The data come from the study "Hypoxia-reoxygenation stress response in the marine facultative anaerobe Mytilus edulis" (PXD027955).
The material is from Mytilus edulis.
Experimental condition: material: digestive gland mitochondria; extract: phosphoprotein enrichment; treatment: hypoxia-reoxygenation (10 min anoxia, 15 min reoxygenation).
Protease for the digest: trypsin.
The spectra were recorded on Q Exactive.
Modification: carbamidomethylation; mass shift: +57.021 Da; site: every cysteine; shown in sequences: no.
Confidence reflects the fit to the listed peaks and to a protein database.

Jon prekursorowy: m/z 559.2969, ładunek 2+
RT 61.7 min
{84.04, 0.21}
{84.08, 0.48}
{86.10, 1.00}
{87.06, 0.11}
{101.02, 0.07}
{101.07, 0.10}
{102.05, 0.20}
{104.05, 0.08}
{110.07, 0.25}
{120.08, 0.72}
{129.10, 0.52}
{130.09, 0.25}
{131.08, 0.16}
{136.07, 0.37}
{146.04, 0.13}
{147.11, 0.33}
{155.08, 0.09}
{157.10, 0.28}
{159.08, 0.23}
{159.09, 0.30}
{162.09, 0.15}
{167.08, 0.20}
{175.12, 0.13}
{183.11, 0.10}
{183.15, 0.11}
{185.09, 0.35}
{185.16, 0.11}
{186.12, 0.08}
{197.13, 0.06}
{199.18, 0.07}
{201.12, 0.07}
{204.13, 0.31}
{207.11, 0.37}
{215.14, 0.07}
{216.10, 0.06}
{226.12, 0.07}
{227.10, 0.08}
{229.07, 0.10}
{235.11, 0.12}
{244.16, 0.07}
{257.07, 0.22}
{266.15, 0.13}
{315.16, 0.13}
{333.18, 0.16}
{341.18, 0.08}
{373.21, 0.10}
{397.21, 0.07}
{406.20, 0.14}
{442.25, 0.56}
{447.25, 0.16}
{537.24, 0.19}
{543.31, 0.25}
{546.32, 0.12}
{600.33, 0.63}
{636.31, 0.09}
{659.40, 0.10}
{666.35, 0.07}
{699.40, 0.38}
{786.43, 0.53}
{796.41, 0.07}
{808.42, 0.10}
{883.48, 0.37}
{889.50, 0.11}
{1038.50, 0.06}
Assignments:
| m/z | ion |
|---|---|
| 147.11 | y1+ |
| 204.13 | y2+ |
| 543.31 | y5+ |
| 600.33 | y6+ |
| 699.40 | y7+ |
| 786.43 | y8+ |
| 883.48 | y9+ |
| 442.25 | y9++ |
| 235.11 | b2+ |
| 129.10 | y1-H2O+ |
| 130.09 | y1-NH3+ |
| 186.12 | y2-H2O+ |
| 315.16 | y3-H2O+ |
| 207.11 | a2+ |
| 155.08 | int(GP) |
| 157.10 | int(VG) |
| 167.08 | int(SP-H2O) |
| 185.09 | int(SP) |
| 341.18 | int(PSVG) |
| 397.21 | int(GPIE) |
| 84.04 | imm. E-H2O |
| 84.08 | imm. K-NH3 |
| 86.10 | imm. L/I |
| 102.05 | imm. E |
| 120.08 | imm. F |
Sequence: FSPSVGPIEGK - 0.99
Monoisotopic mass: 1116.5815 Da; Bond coverage: 7 of 10; Precursor neutral mass: 1116.579 Da; Residues whose order the peaks leave open: F1-S2, P7-E9